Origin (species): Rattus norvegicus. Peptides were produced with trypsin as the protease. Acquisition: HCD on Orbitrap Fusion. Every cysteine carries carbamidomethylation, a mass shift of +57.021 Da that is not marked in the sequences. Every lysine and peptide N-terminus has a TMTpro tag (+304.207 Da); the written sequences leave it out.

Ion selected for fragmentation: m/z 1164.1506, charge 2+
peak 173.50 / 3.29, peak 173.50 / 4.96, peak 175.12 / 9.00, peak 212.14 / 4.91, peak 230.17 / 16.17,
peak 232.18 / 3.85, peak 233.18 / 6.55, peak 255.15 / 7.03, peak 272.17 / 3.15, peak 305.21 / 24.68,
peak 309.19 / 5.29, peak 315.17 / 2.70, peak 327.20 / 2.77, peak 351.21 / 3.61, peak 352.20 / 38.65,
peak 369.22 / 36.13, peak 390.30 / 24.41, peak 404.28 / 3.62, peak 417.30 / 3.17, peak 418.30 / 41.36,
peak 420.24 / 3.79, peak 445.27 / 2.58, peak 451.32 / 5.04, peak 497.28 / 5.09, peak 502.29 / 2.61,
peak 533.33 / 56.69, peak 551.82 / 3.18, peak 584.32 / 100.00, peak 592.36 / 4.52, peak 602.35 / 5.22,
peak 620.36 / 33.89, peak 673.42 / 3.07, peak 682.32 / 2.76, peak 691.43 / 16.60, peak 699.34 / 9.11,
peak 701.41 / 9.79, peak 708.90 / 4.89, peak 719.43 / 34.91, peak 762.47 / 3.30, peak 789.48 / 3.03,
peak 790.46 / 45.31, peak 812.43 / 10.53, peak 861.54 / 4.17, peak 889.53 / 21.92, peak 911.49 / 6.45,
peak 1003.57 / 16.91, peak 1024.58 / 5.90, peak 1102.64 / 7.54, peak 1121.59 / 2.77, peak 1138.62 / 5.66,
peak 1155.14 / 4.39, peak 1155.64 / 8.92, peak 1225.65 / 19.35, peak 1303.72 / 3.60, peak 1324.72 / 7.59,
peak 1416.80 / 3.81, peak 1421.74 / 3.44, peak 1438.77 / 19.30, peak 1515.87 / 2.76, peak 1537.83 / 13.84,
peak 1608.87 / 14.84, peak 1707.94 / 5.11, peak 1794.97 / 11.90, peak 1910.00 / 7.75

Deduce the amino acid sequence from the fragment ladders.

For precursor m/z 1164.1506 and charge 2+: neutral mass 2326.287 Da.

Stepping through the y ions from the C-terminus, beginning from water plus a proton (19.018):
y1 175.12: +156.10 = R
y2 272.17: +97.05 = P
y3 369.22: +97.05 = P
y4 497.28: +128.06 = Q
y5 584.32: +87.04 = S
y6 699.34: +115.02 = D
y7 812.43: +113.09 = L/I
y8 911.49: +99.06 = V
y9 1024.58: +113.09 = L/I
y10 1138.62: +114.04 = N
y11 1225.65: +87.03 = S
y12 1324.72: +99.07 = V
y13 1438.77: +114.05 = N
y14 1537.83: +99.06 = V
y15 1608.87: +71.04 = A
y16 1707.94: +99.07 = V
y17 1794.97: +87.03 = S
y18 1910.00: +115.03 = D
End of the y ladder to MH+: 417.29 = L/I with the terminal +304.21

b ladder, read from the N-terminal end, beginning with a proton (1.007):
b1 418.30: +417.29 = L/I with the terminal +304.21
b2 533.33: +115.03 = D
b3 620.36: +87.03 = S
b4 719.43: +99.07 = V
b5 790.46: +71.03 = A
b6 889.53: +99.07 = V
b7 1003.57: +114.04 = N
b8 1102.64: +99.07 = V
b10 1303.72: +201.08 = tentatively N + S, order unknown
b11 1416.80: +113.08 = L/I
b12 1515.87: +99.07 = V

The peptide IDSVAVNVSNLVLDSQPPR is the match, with a theoretical mass of 2326.282 Da. The ladders do not distinguish L from I.

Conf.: high
Identified fragments: 584.32: y5, 533.33: b2, 790.46: b5, 418.30: b1, 352.20: y3-NH3, 369.22: y3, 719.43: b4, 620.36: b3, 305.21: whole tag, 390.30: a1, 889.53: b6, 1225.65: y11, 1438.77: y13, 1003.57: b7, 691.43: a4, 1608.87: y15, 1537.83: y14, 1794.97: y17, 812.43: y7, 701.41: b4-H2O, 699.34: y6, 175.12: y1, 1155.64: precursor-NH3²⁺, 1910.00: y18, 1324.72: y12, 1102.64: b8, 255.15: y2-NH3, 911.49: y8, 1024.58: y9, 1138.62: y10, 602.35: b3-H2O, 1707.94: y16, 497.28: y4, 592.36: a3, 1155.14: precursor-H2O²⁺, 861.54: a6, 1416.80: b11, 351.21: y3-H2O, 1303.72: b10, 1421.74: y13-NH3, 762.47: a5, 272.17: y2, 1121.59: y10-NH3, 327.20: int NLV, 682.32: y6-NH3, 1515.87: b12, 315.17: int SNL